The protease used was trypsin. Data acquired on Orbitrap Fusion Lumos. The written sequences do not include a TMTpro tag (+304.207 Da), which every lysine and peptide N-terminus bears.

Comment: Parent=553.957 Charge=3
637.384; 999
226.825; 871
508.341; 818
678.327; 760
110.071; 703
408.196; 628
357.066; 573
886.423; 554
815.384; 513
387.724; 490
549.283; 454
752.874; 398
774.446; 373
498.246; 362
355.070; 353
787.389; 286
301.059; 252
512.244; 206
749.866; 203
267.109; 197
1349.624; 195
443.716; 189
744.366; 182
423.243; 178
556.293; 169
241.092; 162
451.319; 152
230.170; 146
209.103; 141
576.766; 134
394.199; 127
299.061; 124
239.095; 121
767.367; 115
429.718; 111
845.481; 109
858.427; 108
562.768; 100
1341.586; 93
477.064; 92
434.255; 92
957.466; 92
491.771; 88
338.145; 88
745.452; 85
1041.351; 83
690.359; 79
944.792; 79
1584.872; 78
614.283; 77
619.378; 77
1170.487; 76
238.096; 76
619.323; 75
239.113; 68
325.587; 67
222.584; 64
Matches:
#1 EDEHAHEGK [0.99]
PTMs: only the fixed ones; Theoretical neutral mass: 1658.8509 Da; Matched intensity: 61%; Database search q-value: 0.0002; Measured neutral mass: 1658.849 Da; Stretches of unproven order: none
Peak annotations:
y1 451.319
y2 508.341
y3 637.384
y4 774.446
y4++ 387.724
y5 845.481
y5++ 423.243
y6++ 491.771
y7++ 556.293
b1 434.255
b2 549.283
b3 678.327
b4 815.384
b4++ 408.196
b5 886.423
b5++ 443.716
b6++ 512.244
b7++ 576.766
y3-H2O 619.378
a4 787.389
a5 858.427
int HA 209.103
int EH-CO 239.113
int EH 267.109
int EHA 338.145
imm H 110.071